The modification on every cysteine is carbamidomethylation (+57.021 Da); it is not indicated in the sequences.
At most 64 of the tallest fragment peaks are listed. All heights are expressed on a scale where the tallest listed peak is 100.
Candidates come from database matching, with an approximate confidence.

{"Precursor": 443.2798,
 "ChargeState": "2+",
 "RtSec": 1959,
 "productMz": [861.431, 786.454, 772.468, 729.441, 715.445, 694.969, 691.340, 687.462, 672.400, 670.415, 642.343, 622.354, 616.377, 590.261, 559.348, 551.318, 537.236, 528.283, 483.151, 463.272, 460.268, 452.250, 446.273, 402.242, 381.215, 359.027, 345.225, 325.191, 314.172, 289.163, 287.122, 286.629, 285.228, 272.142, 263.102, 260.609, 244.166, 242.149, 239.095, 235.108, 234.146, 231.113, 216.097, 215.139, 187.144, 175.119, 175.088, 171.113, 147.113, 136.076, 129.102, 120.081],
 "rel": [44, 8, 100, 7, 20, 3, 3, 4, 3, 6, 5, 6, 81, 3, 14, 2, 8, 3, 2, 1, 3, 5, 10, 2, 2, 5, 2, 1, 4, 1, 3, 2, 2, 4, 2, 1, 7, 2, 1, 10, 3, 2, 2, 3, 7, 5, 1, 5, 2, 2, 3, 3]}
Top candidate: IGVGLTLGR
Confidence: high
Other possibilities: none
Modifications: none
Molecular formula: C39H72N12O11
Monoisotopic mass: 884.5444 Da
Intensity explained: 54%
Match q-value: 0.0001
Protein: MI domain-containing protein (CHLRE_17g696250v5, A0A2K3CNL9)
Residues: 981-989
Species: Chlamydomonas reinhardtii
Stretches of unproven order: G4-L5, L7-G8
Ion assignments: 171.113 -> b2 | 175.119 -> y1 | 187.144 -> internal LT-28 | 215.139 -> internal LT | 345.225 -> y3 | 446.273 -> y4 | 616.377 -> y6 | 715.445 -> y7 | 772.468 -> y8

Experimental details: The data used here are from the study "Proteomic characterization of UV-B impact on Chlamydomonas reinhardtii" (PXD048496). The sample analysed here came from Chlamydomonas reinhardtii. The sample: material: cells, membrane-enriched pellet; treatment: control (UV-B blocked); time: 16 h; medium: High Salt Medium. Cleavage enzyme: trypsin. Source instrument: Q Exactive HF.